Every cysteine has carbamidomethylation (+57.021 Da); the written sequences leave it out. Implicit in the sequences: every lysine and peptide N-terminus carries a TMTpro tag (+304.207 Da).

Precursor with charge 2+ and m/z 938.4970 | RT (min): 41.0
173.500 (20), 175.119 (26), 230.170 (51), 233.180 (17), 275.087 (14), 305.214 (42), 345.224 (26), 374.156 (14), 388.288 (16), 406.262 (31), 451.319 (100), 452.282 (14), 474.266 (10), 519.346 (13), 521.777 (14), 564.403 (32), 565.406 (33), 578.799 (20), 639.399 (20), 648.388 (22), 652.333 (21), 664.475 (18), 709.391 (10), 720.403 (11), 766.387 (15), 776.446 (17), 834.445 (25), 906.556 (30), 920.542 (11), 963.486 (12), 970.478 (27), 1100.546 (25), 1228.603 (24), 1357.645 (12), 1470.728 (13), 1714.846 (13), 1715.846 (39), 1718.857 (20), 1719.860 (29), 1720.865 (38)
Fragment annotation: y1 +R at 175.119; y3 +VA at 345.224; y4 +E at 474.266; y6 +FV at 720.403; y7 +N at 834.445; y8 +E at 963.486; y9 +H at 1100.546; y10 +Q at 1228.603; y11 +E at 1357.645; y12 +L at 1470.728; b1 +T at 406.262; b2 +L at 519.346; b3 +E at 648.388; b4 +Q at 776.446; b6++ +HE at 521.777; b7++ +N at 578.799; b8++ +F at 652.333; b10++ +VE at 766.387; intact tag at 305.214
Putative IDs:
* TLEQHENFVEVAR (prob. 0.99)
Chemical formula: C76[13C]7H131N21[15N]2O26; Monoisotopic mass: 1874.9811 Da; Share of listed intensity explained: 40%; Bonds covered: 11 of 12

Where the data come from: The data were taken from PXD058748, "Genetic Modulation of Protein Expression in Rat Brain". Sample from Rattus norvegicus. The sample: material: whole brain. Cleaved with trypsin. Which instrument and fragmentation? Orbitrap Fusion and HCD.